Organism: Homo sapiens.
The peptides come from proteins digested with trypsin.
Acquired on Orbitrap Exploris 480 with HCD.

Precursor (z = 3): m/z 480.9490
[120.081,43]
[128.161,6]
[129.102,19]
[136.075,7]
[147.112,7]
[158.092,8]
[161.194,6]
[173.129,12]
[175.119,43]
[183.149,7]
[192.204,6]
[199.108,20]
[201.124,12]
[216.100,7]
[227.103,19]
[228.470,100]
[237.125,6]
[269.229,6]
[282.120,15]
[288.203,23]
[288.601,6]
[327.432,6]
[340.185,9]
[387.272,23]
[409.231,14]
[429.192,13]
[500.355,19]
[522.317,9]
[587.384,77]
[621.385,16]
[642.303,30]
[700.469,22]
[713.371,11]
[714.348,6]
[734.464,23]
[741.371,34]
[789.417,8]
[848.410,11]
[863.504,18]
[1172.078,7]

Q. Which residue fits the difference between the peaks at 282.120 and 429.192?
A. The gap comes to 147.072. The residue that fits is phenylalanine (F), residue mass 147.068.

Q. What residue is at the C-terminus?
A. Arginine, R.

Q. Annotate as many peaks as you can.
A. y1 +R = 175.119 | y3 +LV = 387.272 | y4 +I = 500.355 | y5 +S = 587.384 | y6 +L = 700.469 | b3 +SGH = 282.120 | b4 +F = 429.192 | b6 +VN = 642.303 | b7 +V = 741.371 | y1-NH3 = 158.092 | a7 = 713.371 | internal LS-CO = 173.129 | internal LS = 201.124 | imm(F) = 120.081

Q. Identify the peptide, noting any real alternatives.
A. SGHFVNVLSILVR
Probability: 99%

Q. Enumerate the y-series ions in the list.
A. y1, y3, y4, y5 and y6.

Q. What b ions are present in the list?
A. b3, b4, b6 and b7.

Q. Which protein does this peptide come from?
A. E1A-binding protein p400 (EP400, Q96L91), residues 1351 to 1363.